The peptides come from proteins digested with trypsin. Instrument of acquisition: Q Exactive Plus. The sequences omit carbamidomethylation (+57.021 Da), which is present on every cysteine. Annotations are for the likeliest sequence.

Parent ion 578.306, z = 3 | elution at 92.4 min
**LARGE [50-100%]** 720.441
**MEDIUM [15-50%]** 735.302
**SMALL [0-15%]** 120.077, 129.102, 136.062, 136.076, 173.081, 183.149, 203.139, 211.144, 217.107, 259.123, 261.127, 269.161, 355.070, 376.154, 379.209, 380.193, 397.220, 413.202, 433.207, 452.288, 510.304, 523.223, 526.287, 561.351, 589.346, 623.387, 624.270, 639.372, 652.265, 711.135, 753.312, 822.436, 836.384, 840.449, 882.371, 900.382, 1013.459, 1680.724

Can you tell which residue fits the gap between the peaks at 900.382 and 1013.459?
They sit 113.077 apart, and that matches leucine or isoleucine (L/I) (residue mass 113.084).

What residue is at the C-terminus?
Leucine or isoleucine, written L/I.

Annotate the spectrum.
720.441 = y6; 735.302 = b6-H2O; 269.161 = y2; 753.312 = b6; 589.346 = internal PILQH; 900.382 = b7; 882.371 = b7-H2O; 510.304 = y4; 623.387 = y5; 183.149 = internal LP-CO; 836.384 = b7-CH4SO; 211.144 = internal LP; 379.209 = y3-H2O; 452.288 = internal PILQ; 523.223 = b4; 376.154 = b3; 397.220 = y3; 380.193 = y3-NH3; 261.127 = b2; 652.265 = b5; 624.270 = a5; 1013.459 = b8

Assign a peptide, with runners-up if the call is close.
#1 M[Oxidation]LDFETFLPILQHI - firm, 99%